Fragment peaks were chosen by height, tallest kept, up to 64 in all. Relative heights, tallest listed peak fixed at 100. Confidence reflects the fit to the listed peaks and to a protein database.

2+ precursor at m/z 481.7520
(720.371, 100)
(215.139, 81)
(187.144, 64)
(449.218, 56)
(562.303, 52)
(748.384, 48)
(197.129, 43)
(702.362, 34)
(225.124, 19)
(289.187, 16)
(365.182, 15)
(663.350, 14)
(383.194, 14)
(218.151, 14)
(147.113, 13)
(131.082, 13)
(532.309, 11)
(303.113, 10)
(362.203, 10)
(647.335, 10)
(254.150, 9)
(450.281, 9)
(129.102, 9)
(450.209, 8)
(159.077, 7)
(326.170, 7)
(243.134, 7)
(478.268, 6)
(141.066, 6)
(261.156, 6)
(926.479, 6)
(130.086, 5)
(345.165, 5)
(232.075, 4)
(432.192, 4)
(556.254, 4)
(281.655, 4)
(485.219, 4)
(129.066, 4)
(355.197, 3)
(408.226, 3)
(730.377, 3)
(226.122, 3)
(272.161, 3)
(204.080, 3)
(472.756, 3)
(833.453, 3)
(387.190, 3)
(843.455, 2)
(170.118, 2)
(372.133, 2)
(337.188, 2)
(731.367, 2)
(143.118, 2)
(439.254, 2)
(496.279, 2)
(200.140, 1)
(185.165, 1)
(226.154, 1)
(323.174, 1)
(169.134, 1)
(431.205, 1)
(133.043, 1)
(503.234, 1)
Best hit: ELGTIC[Carbamidomethyl]AAK (almost certain, 99%)
Modifications: carbamidomethylation on C6
Chemical formula: C40H71N11O14S
Calculated monoisotopic mass: 961.4903 Da
Precursor mass error: -0.9 ppm
Bond coverage: 8 of 8
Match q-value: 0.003
Source protein: Maternal protein tudor-like isoform X1 (LOC113498000, A0A7E5VZE7)
Position in protein: 1680-1688
Species: Trichoplusia ni
Fragment annotation: 129.102 (y1-H2O); 130.086 (y1-NH3); 131.082 (int(GT-CO)); 133.043 (Imm-C(cam)); 141.066 (int(GT-H2O)); 147.113 (y1); 159.077 (int(GT)); 200.140 (y2-H2O); 204.080 (int(C[Carbamidomethyl]A-CO)); 215.139 (a2); 218.151 (y2); 225.124 (b2-H2O); 232.075 (int(C[Carbamidomethyl]A)); 243.134 (b2); 272.161 (a3); 281.655 (y5²⁺); 289.187 (y3); 303.113 (int(C[Carbamidomethyl]AA)); 323.174 (y6-H2O²⁺); 383.194 (b4-H2O); 408.226 (y8-H2O²⁺); 431.205 (y4-H2O); 432.192 (y4-NH3); 449.218 (y4); 496.279 (b5-H2O); 562.303 (y5); 663.350 (y6); 702.362 (y7-H2O); 720.371 (y7); 833.453 (y8)

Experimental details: Species listed for the study: Spodoptera frugiperda and Trichoplusia ni. Sample details: strain: High Five; material: cells; extract: tryptic peptides, high pH reversed-phase prefractionated; method: MaxQuant Andromeda peak list, HCD FTMS. Proteolysis was carried out with trypsin. Multiply charged fragments may be listed at their singly charged m/z, since the data were charge-deconvoluted.